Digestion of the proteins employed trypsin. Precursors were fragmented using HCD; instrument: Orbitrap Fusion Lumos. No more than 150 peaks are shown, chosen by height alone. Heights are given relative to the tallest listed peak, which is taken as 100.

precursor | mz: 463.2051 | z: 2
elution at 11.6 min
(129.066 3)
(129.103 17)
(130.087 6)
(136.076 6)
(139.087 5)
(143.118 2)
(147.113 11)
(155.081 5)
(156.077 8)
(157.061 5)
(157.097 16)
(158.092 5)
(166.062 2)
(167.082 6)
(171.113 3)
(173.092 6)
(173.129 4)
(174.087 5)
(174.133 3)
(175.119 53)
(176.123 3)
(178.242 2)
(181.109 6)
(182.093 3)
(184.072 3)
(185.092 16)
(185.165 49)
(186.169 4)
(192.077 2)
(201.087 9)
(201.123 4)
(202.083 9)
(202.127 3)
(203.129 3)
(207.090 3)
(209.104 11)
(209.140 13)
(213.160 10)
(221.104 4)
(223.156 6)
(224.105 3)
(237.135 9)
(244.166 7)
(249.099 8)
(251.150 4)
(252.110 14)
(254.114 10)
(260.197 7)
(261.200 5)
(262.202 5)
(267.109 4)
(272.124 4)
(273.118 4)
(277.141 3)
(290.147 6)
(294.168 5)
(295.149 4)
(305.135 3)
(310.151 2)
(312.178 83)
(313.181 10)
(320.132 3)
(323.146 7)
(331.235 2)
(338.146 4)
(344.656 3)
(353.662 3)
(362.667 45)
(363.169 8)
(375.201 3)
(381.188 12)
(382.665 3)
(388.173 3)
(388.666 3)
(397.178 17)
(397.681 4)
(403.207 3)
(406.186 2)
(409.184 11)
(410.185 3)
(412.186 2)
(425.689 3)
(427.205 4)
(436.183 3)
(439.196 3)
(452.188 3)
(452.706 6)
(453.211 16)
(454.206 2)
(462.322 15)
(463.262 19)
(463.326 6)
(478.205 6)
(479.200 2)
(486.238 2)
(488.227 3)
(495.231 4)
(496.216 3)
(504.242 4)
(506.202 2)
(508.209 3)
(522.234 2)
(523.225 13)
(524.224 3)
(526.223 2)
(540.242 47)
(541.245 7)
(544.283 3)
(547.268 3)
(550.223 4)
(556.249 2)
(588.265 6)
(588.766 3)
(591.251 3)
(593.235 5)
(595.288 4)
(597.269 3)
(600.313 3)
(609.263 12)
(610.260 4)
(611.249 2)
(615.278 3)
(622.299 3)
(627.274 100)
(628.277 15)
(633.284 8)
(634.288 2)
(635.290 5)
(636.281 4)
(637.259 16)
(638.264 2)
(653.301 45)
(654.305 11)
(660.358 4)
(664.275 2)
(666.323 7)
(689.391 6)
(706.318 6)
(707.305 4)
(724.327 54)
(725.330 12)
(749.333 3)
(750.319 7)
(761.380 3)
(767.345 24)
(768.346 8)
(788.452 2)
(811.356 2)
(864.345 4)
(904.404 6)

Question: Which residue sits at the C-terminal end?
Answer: R (arginine).

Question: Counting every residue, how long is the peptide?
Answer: 9 residues in total.

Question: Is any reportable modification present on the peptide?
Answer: None.

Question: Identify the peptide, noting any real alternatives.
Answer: GGSPSSYDR, confident

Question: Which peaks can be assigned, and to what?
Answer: [(175.119, "y1"), (290.147, "y2"), (453.211, "y3"), (540.242, "y4"), (627.274, "y5"), (724.327, "y6"), (362.667, "y6++"), (811.356, "y7"), (406.186, "y7++"), (202.083, "b3"), (158.092, "y1-NH3"), (273.118, "y2-NH3"), (436.183, "y3-NH3"), (522.234, "y4-H2O"), (609.263, "y5-H2O"), (305.135, "y5-H2O++"), (706.318, "y6-H2O"), (707.305, "y6-NH3"), (353.662, "y6-H2O++"), (397.178, "y7-H2O++"), (425.689, "y8-H2O++"), (184.072, "b3-H2O"), (174.087, "a3"), (254.114, "internal SPS-H2O"), (272.124, "internal SPS"), (136.076, "imm. Y"), (176.123, "y1 isotope"), (363.169, "y6++ isotope"), (397.681, "y7-H2O++ isotope"), (541.245, "y4 isotope"), (628.277, "y5 isotope"), (725.330, "y6 isotope")]

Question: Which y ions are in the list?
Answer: y1, y2, y3, y4, y5, y6 and y7.

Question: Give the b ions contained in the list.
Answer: b3.

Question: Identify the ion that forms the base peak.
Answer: The ion observed at m/z 627.274 is y5. It represents the last 5 residues (SSYDR), charge 1+.

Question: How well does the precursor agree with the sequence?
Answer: The calculated value is m/z 463.2041, and the resulting error is +2.1 ppm.